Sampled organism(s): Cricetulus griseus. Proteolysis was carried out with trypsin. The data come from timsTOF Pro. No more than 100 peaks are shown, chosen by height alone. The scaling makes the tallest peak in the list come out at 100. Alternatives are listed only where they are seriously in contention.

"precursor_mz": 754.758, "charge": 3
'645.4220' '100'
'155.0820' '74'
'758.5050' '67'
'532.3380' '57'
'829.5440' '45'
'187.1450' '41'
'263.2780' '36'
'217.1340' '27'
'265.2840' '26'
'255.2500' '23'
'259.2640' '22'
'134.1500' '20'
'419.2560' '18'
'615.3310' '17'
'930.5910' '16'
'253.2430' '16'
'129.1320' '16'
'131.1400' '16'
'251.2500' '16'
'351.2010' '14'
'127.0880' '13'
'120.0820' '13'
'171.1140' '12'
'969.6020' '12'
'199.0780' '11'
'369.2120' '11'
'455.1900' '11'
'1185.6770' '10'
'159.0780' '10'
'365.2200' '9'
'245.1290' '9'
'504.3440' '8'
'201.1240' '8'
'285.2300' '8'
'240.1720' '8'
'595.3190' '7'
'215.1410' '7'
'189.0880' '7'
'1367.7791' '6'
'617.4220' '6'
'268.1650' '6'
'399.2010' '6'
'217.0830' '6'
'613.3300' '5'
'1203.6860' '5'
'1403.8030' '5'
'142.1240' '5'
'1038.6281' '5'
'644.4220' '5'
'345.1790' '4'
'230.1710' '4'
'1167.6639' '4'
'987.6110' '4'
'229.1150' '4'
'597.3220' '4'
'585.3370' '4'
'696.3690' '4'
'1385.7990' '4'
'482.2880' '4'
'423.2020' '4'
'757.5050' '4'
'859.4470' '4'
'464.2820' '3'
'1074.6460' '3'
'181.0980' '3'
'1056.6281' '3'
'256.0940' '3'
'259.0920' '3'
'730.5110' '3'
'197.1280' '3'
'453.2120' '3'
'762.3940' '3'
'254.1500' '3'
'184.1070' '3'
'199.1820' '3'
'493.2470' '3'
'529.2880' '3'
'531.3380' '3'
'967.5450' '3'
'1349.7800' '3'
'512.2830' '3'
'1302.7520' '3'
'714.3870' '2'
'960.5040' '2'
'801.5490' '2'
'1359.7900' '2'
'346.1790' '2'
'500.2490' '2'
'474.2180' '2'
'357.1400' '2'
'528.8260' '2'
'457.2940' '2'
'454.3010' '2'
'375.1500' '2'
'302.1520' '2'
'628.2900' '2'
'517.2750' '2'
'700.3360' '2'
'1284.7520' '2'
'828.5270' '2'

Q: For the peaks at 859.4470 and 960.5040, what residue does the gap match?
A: Gap: 101.0570 | Match: threonine (T) | Residue mass: 101.0477

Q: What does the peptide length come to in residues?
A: Residues: 19.

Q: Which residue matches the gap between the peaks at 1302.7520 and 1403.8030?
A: The separation is 101.0510, consistent with threonine (T) at residue mass 101.0477.

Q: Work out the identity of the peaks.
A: y6+ = 615.3310; y7+ +F = 762.3940; y8+ +P = 859.4470; y9+ +T = 960.5040; b1+ +(tmtpro)-N = 419.2560; b2+ +I = 532.3380; b3+ +L = 645.4220; b4+ +I = 758.5050; b5+ +A = 829.5440; b6+ +T = 930.5910; b7+ +G = 987.6110; b8+ +S = 1074.6460; b9+ +E = 1203.6860; b10+ +V = 1302.7520; b11+ +T = 1403.8030; y2-H2O+ = 229.1150; y6-H2O+ = 597.3220; b7-H2O+ = 969.6020; b8-H2O+ = 1056.6281; b9-H2O+ = 1185.6770; b10-H2O+ = 1284.7520; b11-H2O+ = 1385.7990; a2+ = 504.3440; a3+ = 617.4220; a4+ = 730.5110; a5+ = 801.5490; int. PG = 155.0820; int. GI = 171.1140; int. SE-CO = 189.0880; int. VT = 201.1240; int. SE = 217.0830; int. PF-CO = 217.1340; int. PF = 245.1290; int. PGI = 268.1650; int. PGIT = 369.2120; int. TGSE = 375.1500; int. PFPG = 399.2010; int. PFPGI = 512.2830; int. PFPGIT = 613.3300; Imm-F = 120.0820; tag reporter = 129.1320; tag reporter = 131.1400; tag reporter = 134.1500

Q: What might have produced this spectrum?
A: {"(tmtpro)-NILIATGSEVTPFPGITID": "99%"}